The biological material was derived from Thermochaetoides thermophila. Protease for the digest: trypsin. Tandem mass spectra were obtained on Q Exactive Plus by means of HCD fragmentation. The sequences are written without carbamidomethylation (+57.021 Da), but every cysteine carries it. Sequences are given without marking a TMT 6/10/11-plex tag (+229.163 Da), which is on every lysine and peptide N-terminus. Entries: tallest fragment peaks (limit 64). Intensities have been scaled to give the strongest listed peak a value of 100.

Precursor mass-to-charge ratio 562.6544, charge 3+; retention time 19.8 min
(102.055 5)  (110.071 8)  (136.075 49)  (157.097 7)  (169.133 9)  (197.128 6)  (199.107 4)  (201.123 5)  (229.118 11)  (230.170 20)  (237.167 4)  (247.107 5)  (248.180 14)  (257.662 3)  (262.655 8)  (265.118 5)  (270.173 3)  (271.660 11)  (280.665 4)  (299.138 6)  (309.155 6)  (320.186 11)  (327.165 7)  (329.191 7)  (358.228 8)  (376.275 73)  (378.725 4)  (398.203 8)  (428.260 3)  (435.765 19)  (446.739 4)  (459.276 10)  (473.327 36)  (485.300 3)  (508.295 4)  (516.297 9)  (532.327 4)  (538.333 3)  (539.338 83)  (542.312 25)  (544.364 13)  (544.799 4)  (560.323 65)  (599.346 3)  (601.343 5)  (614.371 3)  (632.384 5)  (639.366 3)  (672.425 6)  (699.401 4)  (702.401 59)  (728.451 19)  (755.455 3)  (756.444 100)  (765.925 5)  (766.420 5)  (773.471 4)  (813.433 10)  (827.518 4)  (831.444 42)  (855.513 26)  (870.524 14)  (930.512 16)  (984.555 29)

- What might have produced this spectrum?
  QTTPVVEYYK
Probability correct: 99%

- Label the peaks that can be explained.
  376.275 = y1+, 539.338 = y2+, 270.173 = y2++, 702.401 = y3+, 831.444 = y4+, 930.512 = y5+, 358.228 = b1+, 459.276 = b2+, 560.323 = b3+, 756.444 = b5+, 855.513 = b6+, 984.555 = b7+, 813.433 = y4-H2O+, 542.312 = b3-H2O+, 639.366 = b4-H2O+, 532.327 = a3+, 728.451 = a5+, 827.518 = a6+, 169.133 = internal PV-CO, 197.128 = internal PV, 199.107 = internal TP, 201.123 = internal VE-CO, 229.118 = internal VE, 102.055 = Imm-E, 136.075 = Imm-Y, 230.170 = whole tag